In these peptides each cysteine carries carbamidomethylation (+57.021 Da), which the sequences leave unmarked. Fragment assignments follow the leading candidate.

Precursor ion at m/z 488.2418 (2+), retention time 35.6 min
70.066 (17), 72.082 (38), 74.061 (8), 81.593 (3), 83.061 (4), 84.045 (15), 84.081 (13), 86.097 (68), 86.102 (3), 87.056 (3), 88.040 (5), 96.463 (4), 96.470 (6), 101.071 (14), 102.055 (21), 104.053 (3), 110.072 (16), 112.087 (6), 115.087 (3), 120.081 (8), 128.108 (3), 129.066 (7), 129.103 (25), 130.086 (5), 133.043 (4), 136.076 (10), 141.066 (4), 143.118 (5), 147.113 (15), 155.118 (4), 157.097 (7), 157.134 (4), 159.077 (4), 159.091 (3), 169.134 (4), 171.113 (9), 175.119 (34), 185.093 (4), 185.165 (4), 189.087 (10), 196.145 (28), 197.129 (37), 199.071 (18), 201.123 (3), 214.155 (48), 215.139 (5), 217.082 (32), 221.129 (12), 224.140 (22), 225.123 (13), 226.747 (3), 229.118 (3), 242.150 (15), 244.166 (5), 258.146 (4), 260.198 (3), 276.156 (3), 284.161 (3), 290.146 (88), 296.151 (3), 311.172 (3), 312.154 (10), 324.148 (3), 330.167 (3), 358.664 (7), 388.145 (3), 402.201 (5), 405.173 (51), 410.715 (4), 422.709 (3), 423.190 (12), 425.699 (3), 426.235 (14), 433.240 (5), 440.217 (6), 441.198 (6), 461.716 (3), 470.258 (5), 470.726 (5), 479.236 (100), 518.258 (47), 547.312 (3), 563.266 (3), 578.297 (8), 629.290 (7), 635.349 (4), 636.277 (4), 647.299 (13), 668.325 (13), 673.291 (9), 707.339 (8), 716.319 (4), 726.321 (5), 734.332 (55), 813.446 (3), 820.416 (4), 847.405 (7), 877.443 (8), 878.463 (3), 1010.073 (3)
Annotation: 84.05 = imm(E-H2O), 86.10 = imm(L/I), 88.04 = imm(D), 101.07 = a1, 102.06 = imm(E), 112.09 = imm(R-NH3), 175.12 = y1, 189.09 = internal-SE-CO, 199.07 = internal-SE-H2O, 201.12 = internal-LS, 214.16 = a2, 217.08 = internal-SE, 224.14 = b2-H2O, 225.12 = b2-NH3, 229.12 = internal-LN[Deamidated], 242.15 = b2, 290.15 = y2, 311.17 = b3-H2O, 312.15 = b3-NH3, 330.17 = internal-LSE, 358.66 = y6-H2O++, 388.15 = y3-NH3, 405.17 = y3, 440.22 = b4-H2O, 441.20 = b4-NH3, 479.24 = precursor-H2O++, 518.26 = y4, 629.29 = y5-H2O, 647.30 = y5, 668.33 = b6-H2O, 716.32 = y6-H2O, 734.33 = y6
Assignment: QLSELN[Deamidated]DR (0.99)
PTMs: deamidation on N6; Molecular formula: C39H66N12O17; Calculated mass: 974.4669 Da; Mass error: +2.2 ppm; Share of listed intensity explained: 60%; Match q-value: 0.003

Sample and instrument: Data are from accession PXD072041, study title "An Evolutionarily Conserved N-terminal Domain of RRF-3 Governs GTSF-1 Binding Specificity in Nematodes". The study covers Caenorhabditis briggsae and Pristionchus pacificus. Experimental condition: material: whole animals (gravid adults); genotype: wild type; treatment: IgG control (rabbit IgG); time: adult; extract: immunoprecipitation. Digestion of the proteins employed trypsin. For these measurements the instrument was Q Exactive Plus and fragmentation was done by HCD.